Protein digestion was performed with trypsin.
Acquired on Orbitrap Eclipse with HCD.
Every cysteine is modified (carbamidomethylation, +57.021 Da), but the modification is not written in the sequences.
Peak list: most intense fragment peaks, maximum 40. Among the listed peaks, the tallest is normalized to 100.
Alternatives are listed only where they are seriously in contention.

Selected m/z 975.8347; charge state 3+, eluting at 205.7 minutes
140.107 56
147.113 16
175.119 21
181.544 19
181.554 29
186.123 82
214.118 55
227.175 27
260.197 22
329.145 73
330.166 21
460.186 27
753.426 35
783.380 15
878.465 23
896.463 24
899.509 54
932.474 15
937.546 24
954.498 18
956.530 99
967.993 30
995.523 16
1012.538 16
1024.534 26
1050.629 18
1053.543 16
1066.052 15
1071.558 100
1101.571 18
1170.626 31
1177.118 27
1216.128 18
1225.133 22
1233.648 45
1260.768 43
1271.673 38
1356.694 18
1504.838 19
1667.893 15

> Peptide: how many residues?
Peptide length = 24 residues.

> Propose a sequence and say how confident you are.
#1 NVDMLSELVQEYDEPILK[Propionyl]HLQDIK	highly likely, 90%

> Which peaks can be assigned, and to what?
a2	186.123
b3	329.145
b2	214.118
y10	1260.768
y6	753.426
internal IL	227.175
b4	460.186
y19(2+)	1177.118
y7	937.546
y2	260.197
internal LSE	330.166
y12	1504.838
y15-NH3(2+)	954.498
y8	1050.629
y22(2+)	1356.694
y16(2+)	1012.538
y1	147.113
y13	1667.893

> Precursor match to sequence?
By calculation the m/z is 975.8353, which means an error of -0.6 ppm.